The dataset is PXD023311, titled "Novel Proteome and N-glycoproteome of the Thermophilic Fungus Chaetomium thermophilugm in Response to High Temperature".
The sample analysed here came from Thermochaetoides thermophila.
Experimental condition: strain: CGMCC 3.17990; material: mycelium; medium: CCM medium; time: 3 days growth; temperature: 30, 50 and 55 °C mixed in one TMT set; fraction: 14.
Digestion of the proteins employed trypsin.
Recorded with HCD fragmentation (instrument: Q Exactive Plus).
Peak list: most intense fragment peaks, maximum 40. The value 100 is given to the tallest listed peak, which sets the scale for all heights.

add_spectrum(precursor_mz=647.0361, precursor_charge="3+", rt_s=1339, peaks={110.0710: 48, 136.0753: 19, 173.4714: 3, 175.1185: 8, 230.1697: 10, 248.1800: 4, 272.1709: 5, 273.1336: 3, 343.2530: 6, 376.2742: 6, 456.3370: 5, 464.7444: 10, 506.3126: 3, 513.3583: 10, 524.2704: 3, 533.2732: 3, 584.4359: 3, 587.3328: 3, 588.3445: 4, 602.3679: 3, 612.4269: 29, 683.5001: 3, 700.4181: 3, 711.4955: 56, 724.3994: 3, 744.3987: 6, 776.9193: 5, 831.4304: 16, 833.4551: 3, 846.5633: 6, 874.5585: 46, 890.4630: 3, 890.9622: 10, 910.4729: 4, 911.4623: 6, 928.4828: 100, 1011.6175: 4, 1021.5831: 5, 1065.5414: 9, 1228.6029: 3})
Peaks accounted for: y(1)+ at 175.1185, y(6)+ at 744.3987, y(7)+ at 831.4304, y(8)+ at 928.4828, y(8)++ at 464.7444, y(9)+ at 1065.5414, y(9)++ at 533.2732, y(10)+ at 1228.6029, b(1)+ at 343.2530, b(2)+ at 456.3370, b(3)+ at 513.3583, b(4)+ at 612.4269, b(5)+ at 711.4955, b(6)+ at 874.5585, b(7)+ at 1011.6175, b(7)++ at 506.3126, b(12)++ at 776.9193, b(13)++ at 833.4551, y(8)-H2O+ at 910.4729, y(8)-NH3+ at 911.4623, y(9)-H2O++ at 524.2704, a(4)+ at 584.4359, a(5)+ at 683.5001, a(6)+ at 846.5633, imm. H at 110.0710, imm. Y at 136.0753, cleaved tag at 230.1697
Best hit: (+229.16)-IIGVVYHPSNNELVR - 0.99
Modifications: a TMT 6/10/11-plex tag on the N-terminus; Formula: C85[13C]4H144N23[15N]O24; Calculated mass: 1938.0890 Da; Precursor error: -1.3 ppm; Cleavages seen: 12 of 14; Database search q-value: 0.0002; Species: Chaetomium thermophilum; Order not fixed by the main ion series: N10-E12